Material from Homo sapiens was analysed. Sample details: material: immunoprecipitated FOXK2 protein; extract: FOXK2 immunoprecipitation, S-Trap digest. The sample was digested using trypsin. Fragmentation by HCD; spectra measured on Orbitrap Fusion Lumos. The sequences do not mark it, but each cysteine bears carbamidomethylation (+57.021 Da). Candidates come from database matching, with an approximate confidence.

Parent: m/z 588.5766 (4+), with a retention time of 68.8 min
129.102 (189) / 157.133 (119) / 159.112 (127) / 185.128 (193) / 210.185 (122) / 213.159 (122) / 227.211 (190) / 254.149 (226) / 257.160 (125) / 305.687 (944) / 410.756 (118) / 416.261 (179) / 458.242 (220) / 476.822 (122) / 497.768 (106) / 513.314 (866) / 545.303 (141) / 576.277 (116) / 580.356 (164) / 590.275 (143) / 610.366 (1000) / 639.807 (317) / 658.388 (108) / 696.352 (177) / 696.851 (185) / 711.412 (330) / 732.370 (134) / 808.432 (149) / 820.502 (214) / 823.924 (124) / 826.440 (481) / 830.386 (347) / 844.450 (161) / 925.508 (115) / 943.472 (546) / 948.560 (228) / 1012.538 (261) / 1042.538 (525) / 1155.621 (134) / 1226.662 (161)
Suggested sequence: IKTEDGEGIVIALSVDTPPAAVR
Confidence: 99%
Not ruled out: none close
Mods: none
Chemical formula: C103H175N27O35
Mass error: +1.2 ppm
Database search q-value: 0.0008
Protein match: Forkhead box protein K2 (FOXK2, Q01167)
Protein's organism: Homo sapiens
Residues the ladder does not order: I1-G8, A20-R23
Peaks accounted for:
129.102 (189) n/a / 157.133 (119) int. IA-CO / 159.112 (127) n/a / 185.128 (193) int. IA / 210.185 (122) n/a / 213.159 (122) int. IV / 227.211 (190) n/a / 254.149 (226) n/a / 257.160 (125) y5^2 / 305.687 (944) y6^2 / 410.756 (118) n/a / 416.261 (179) y4 / 458.242 (220) n/a / 476.822 (122) n/a / 497.768 (106) y10-H2O^2 / 513.314 (866) y5 / 545.303 (141) n/a / 576.277 (116) n/a / 580.356 (164) n/a / 590.275 (143) n/a / 610.366 (1000) y6 / 639.807 (317) n/a / 658.388 (108) n/a / 696.352 (177) n/a / 696.851 (185) n/a / 711.412 (330) y7 / 732.370 (134) n/a / 808.432 (149) y8-H2O / 820.502 (214) n/a / 823.924 (124) n/a / 826.440 (481) y8 / 830.386 (347) b8 / 844.450 (161) n/a / 925.508 (115) y9 / 943.472 (546) b9 / 948.560 (228) n/a / 1012.538 (261) y10 / 1042.538 (525) b10 / 1155.621 (134) b11 / 1226.662 (161) b12